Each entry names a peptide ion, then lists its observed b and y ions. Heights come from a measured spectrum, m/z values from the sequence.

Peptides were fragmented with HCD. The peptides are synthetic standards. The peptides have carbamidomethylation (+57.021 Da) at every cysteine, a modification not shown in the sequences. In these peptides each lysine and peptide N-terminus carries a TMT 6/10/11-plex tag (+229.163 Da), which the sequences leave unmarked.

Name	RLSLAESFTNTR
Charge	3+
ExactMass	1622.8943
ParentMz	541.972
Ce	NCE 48
(175.119 | 999) (y1)
(193.639 | 509) (b1(2+))
(250.181 | 110) (b2(2+))
(276.167 | 230) (y2)
(293.697 | 500) (b3(2+))
(350.239 | 210) (b4(2+))
(385.758 | 340) (b5(2+))
(386.271 | 260) (b1)
(390.210 | 250) (y3)
(450.279 | 649) (b6(2+))
(491.257 | 589) (y4)
(493.795 | 460) (b7(2+))
(499.355 | 40) (b2)
(567.329 | 70) (b8(2+))
(586.387 | 130) (b3)
(638.326 | 210) (y5)
(699.471 | 110) (b4)
(725.358 | 400) (y6)
(770.509 | 90) (b5)
(854.400 | 140) (y7)
(899.551 | 120) (b6)
(925.437 | 120) (y8)
(986.583 | 80) (b7)
(1038.521 | 20) (y9)
(1125.553 | 30) (y10)
(1133.652 | 10) (b8)

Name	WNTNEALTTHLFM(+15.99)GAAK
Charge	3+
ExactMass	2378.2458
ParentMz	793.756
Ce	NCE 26
(376.276 | 444) (y1)
(416.250 | 111) (b1)
(447.313 | 444) (y2)
(518.350 | 222) (y3)
(530.292 | 222) (b2)
(560.313 | 333) (y8(2+))
(575.371 | 999) (y4)
(699.354 | 777) (b10(2+))
(722.407 | 333) (y5)
(745.383 | 111) (b4)
(755.896 | 777) (b11(2+))
(829.430 | 444) (b12(2+))
(869.475 | 888) (y6)
(874.426 | 333) (b5)
(902.948 | 111) (b13(2+))
(945.463 | 666) (b6)
(982.559 | 333) (y7)
(1058.547 | 555) (b7)
(1159.594 | 333) (b8)
(1260.642 | 666) (b9)

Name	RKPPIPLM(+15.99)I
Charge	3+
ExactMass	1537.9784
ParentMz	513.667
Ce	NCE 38
(132.102 | 140) (y1)
(193.639 | 20) (b1(2+))
(279.137 | 210) (y2)
(372.268 | 180) (b2(2+))
(386.271 | 50) (b1)
(392.221 | 20) (y3)
(420.795 | 50) (b3(2+))
(469.321 | 130) (b4(2+))
(489.274 | 90) (y4)
(525.863 | 999) (b5(2+))
(574.389 | 410) (b6(2+))
(630.931 | 849) (b7(2+))
(704.449 | 70) (b8(2+))
(796.464 | 10) (y7)
(1050.719 | 20) (b5)

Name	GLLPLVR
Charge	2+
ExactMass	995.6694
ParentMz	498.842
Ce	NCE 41
(175.119 | 589) (y1)
(274.187 | 40) (y2)
(287.192 | 110) (b1)
(387.271 | 10) (y3)
(400.276 | 400) (b2)
(484.324 | 160) (y4)
(513.360 | 999) (b3)
(597.408 | 60) (y5)
(610.413 | 90) (b4)
(710.492 | 30) (y6)
(723.497 | 270) (b5)

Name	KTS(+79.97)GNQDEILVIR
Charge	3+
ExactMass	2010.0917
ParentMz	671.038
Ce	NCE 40
(175.119 | 999) (y1)
(288.203 | 190) (y2)
(294.218 | 190) (b1(2+))
(344.742 | 140) (b2(2+))
(387.271 | 150) (y3)
(428.241 | 20) (b3(2+))
(500.355 | 210) (y4)
(513.773 | 50) (b5(2+))
(587.428 | 80) (b1)
(613.440 | 270) (y5)
(635.316 | 100) (b7(2+))
(699.837 | 180) (b8(2+))
(742.482 | 390) (y6)
(756.379 | 80) (b9(2+))
(857.509 | 330) (y7)
(985.568 | 80) (y8)
(1099.611 | 40) (y9)
(1156.632 | 100) (y10)

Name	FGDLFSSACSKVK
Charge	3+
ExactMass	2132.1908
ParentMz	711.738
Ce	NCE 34
(376.276 | 509) (y1)
(377.239 | 260) (b1)
(434.260 | 70) (b2)
(460.321 | 150) (y4(2+))
(475.344 | 230) (y2)
(540.336 | 120) (y5(2+))
(549.287 | 999) (b3)
(575.855 | 130) (y6(2+))
(619.371 | 100) (y7(2+))
(662.371 | 230) (b4)
(662.887 | 200) (y8(2+))
(736.421 | 160) (y9(2+))
(792.963 | 519) (y10(2+))
(809.440 | 120) (b5)
(829.934 | 160) (b11(2+))
(832.602 | 40) (y3)
(878.987 | 180) (y12(2+))
(879.468 | 519) (b12(2+))
(896.472 | 40) (b6)
(919.634 | 60) (y4)
(983.504 | 40) (b7)
(1079.665 | 40) (y5)

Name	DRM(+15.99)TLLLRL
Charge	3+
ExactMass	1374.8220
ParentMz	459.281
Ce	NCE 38
(132.102 | 90) (y1)
(251.153 | 539) (b2(2+))
(257.689 | 30) (y4(2+))
(288.203 | 190) (y2)
(324.670 | 20) (b3(2+))
(345.197 | 360) (b1)
(375.194 | 20) (b4(2+))
(401.287 | 819) (y3)
(431.736 | 90) (b5(2+))
(488.278 | 180) (b6(2+))
(501.298 | 40) (b2)
(514.371 | 999) (y4)
(544.820 | 60) (b7(2+))
(627.455 | 789) (y5)
(728.503 | 210) (y6)

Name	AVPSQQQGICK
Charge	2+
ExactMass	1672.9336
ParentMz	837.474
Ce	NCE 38
(301.207 | 999) (b1)
(376.276 | 150) (y1)
(400.276 | 669) (b2)
(497.328 | 10) (b3)
(536.306 | 280) (y2)
(584.361 | 40) (b4)
(637.840 | 20) (y9(2+))
(649.390 | 50) (y3)
(706.412 | 210) (y4)
(712.419 | 50) (b5)
(834.471 | 90) (y5)
(840.478 | 40) (b6)
(962.529 | 50) (y6)
(968.536 | 30) (b7)
(1025.558 | 30) (b8)
(1090.588 | 20) (y7)
(1138.642 | 10) (b9)
(1177.620 | 20) (y8)
(1274.672 | 160) (y9)
(1373.741 | 10) (y10)

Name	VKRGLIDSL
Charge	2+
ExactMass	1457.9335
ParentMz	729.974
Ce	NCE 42
(219.134 | 30) (y2)
(329.239 | 160) (b1)
(450.313 | 80) (b4(2+))
(506.855 | 160) (b5(2+))
(563.397 | 150) (b6(2+))
(620.911 | 999) (b7(2+))
(664.427 | 70) (b8(2+))
(686.497 | 60) (b2)
(773.452 | 30) (y7)
(1012.703 | 50) (b5)
(1130.709 | 30) (y8)

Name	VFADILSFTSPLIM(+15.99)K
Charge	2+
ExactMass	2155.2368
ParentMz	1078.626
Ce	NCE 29
(329.239 | 526) (b1)
(376.276 | 315) (y1)
(476.307 | 289) (b2)
(523.311 | 263) (y2)
(547.344 | 237) (b3)
(636.395 | 105) (y3)
(662.371 | 999) (b4)
(775.455 | 500) (b5)
(846.532 | 315) (y5)
(888.539 | 421) (b6)
(933.564 | 158) (y6)
(975.571 | 210) (b7)
(1034.612 | 184) (y7)
(1122.640 | 79) (b8)
(1181.680 | 105) (y8)
(1223.687 | 105) (b9)
(1268.712 | 158) (y9)
(1310.719 | 79) (b10)
(1381.796 | 79) (y10)
(1494.880 | 53) (y11)

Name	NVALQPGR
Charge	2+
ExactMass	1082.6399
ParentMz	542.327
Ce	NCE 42
(175.119 | 699) (y1)
(232.140 | 30) (y2)
(329.193 | 509) (y3)
(344.213 | 629) (b1)
(443.282 | 579) (b2)
(457.252 | 90) (y4)
(514.319 | 999) (b3)
(570.336 | 100) (y5)
(627.403 | 519) (b4)
(641.373 | 190) (y6)
(740.441 | 110) (y7)
(755.461 | 220) (b5)

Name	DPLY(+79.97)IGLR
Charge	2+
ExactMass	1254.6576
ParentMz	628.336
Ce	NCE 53
(175.119 | 809) (y1)
(288.203 | 140) (y2)
(345.197 | 999) (b1)
(442.250 | 350) (b2)
(458.309 | 90) (y4)
(555.334 | 569) (b3)
(701.338 | 30) (y5)
(798.364 | 100) (b4)
(911.475 | 130) (y7)

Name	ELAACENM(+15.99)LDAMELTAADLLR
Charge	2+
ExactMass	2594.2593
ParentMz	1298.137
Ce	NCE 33
(175.119 | 470) (y1)
(288.203 | 110) (y2)
(359.213 | 859) (b1)
(401.287 | 999) (y3)
(472.297 | 749) (b2)
(516.314 | 180) (y4)
(543.334 | 939) (b3)
(587.351 | 130) (y5)
(614.371 | 609) (b4)
(658.388 | 290) (y6)
(759.436 | 270) (y7)
(774.402 | 260) (b5)
(872.520 | 240) (y8)
(903.444 | 320) (b6)
(1001.563 | 160) (y9)
(1017.487 | 210) (b7)
(1132.603 | 110) (y10)
(1203.640 | 500) (y11)
(1318.667 | 100) (y12)
(1392.634 | 110) (b10)

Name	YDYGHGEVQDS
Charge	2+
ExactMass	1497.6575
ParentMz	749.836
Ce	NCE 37
(106.050 | 40) (y1)
(221.077 | 10) (y2)
(349.135 | 30) (y3)
(393.234 | 40) (b1)
(433.206 | 500) (b5(2+))
(461.716 | 689) (b6(2+))
(508.260 | 430) (b2)
(526.238 | 999) (b7(2+))
(575.772 | 150) (b8(2+))
(639.801 | 60) (b9(2+))
(671.324 | 150) (b3)
(697.315 | 50) (b10(2+))
(728.345 | 759) (b4)
(771.327 | 20) (y7)
(865.404 | 140) (b5)
(922.426 | 90) (b6)
(1051.468 | 150) (b7)
(1150.537 | 30) (b8)